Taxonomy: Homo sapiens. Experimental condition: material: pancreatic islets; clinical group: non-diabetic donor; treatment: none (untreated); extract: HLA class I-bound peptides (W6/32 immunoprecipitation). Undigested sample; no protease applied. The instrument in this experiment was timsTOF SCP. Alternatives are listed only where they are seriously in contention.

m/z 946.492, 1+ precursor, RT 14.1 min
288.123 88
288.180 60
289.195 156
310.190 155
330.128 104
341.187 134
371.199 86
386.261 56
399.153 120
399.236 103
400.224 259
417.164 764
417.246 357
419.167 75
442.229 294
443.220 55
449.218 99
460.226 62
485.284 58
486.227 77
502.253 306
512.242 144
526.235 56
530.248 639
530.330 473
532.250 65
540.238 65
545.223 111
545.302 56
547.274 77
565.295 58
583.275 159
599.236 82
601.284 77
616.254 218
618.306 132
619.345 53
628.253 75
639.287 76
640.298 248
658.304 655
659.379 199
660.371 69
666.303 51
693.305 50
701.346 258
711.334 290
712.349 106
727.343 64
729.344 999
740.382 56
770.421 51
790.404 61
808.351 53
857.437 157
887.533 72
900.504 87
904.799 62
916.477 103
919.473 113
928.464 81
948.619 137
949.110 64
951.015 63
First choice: SEAEIQAKA, probability 99%
Calculated monoisotopic mass: 945.4767 Da
Source protein: Plectin (PLEC, Q15149)
Residues: 1566-1574
Organism: Homo sapiens
Neutral mass: 945.485 Da
Explained peaks: {"y(3)": 289.195, "y(4)": 417.246, "y(5)": 530.330, "y(6)": 659.379, "b(3)": 288.123, "b(4)": 417.164, "b(5)": 530.248, "b(6)": 658.304, "b(7)": 729.344, "b(8)": 857.437, "y(4)-18": 399.236, "y(4)-17": 400.224, "b(4)-18": 399.153, "b(5)-18": 512.242, "b(6)-18": 640.298, "b(7)-18": 711.334, "a(5)": 502.253, "a(7)": 701.346, "parent-18": 928.464, "internal-EAE": 330.128, "internal-EIQ": 371.199, "internal-AEIQ": 442.229, "internal-EAEI": 443.220, "y(6) isotope": 660.371, "b(7)-18 isotope": 712.349}